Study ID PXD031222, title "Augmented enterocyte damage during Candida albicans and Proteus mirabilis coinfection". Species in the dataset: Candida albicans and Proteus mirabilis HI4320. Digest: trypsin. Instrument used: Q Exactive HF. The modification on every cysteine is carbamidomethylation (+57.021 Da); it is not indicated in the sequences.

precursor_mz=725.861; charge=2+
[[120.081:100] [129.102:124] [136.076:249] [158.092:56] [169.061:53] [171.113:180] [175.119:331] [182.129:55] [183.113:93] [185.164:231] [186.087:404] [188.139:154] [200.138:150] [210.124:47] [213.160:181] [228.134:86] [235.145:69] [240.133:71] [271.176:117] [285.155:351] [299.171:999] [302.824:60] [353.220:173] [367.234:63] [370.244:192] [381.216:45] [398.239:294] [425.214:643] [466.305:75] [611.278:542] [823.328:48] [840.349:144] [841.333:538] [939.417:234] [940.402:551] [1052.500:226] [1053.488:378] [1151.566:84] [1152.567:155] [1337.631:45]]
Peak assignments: y_1 +R = 175.119, y_3 +SY = 425.214, y_5 +AD = 611.278, y_7 +N[+0.9840]D = 841.333, y_8 +V = 940.402, y_9 +I = 1053.488, y_12 +GQV = 1337.631, b_2 +IG = 171.113, b_3 +Q = 299.171, b_4 +V = 398.239, y_1-17 = 158.092, y_7-18 = 823.328, b_4-17 = 381.216, a_3 = 271.176, a_4 = 370.244, internal VI-28 = 185.164, internal GQ = 186.087, internal QV-28 = 200.138, internal VI = 213.160, internal QV = 228.134, internal GQV = 285.155, Y immonium = 136.076
Ranked matches:
1) IGQVIVN[+0.9840]DADSYR - very likely, 90%
Modifications: deamidation on N7
Calculated mass: 1449.7100 Da
Explained intensity: 77%
Observed mass: 1449.707 Da
Order not fixed by the main ion series: N7-D8, A9-D10, S11-Y12